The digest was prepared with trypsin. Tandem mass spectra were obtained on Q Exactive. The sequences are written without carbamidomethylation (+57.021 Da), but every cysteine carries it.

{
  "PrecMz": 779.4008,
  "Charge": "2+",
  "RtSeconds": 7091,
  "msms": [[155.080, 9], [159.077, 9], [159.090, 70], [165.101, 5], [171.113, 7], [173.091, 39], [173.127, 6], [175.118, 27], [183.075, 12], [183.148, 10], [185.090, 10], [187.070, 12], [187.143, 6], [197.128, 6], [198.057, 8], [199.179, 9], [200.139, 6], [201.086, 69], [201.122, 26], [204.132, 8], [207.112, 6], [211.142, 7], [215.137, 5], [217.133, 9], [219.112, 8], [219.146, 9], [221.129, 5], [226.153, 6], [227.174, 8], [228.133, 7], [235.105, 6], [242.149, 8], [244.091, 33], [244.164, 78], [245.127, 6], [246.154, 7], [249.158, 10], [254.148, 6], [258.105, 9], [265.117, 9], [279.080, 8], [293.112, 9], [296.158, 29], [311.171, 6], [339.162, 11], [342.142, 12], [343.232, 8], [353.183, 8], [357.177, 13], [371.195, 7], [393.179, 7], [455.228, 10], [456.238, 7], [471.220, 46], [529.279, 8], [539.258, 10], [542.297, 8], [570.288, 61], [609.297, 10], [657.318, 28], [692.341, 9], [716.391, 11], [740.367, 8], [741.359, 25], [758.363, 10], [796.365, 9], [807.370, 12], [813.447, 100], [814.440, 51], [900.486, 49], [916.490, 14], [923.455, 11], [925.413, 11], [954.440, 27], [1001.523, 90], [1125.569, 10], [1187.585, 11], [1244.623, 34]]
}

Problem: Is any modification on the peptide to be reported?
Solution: No, nothing to report.

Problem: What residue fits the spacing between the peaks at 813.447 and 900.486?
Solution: Peak-to-peak difference 87.039; matches serine (S), residue mass 87.032.

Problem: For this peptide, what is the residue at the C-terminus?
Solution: K, that is, lysine.

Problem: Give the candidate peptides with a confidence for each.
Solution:
* EALGWTSPPFEVPK (99%)

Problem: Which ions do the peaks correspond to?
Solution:
159.090 → imm W
171.113 → int(LG)
173.091 → a_2+
183.075 → b_2-H2O+
185.090 → int(SP)
197.128 → int(VP)
201.086 → b_2+
217.133 → int(PF-CO)
226.153 → y_2-H2O+
242.149 → int(ALG)
244.164 → y_2+
245.127 → int(PF)
296.158 → b_3-H2O+
343.232 → y_3+
353.183 → b_4-H2O+
371.195 → b_4+
471.220 → int(PPFE)
539.258 → b_5-H2O+
570.288 → int(PPFEV)
716.391 → y_6+
813.447 → y_7+
900.486 → y_8+
1001.523 → y_9+
1244.623 → y_11+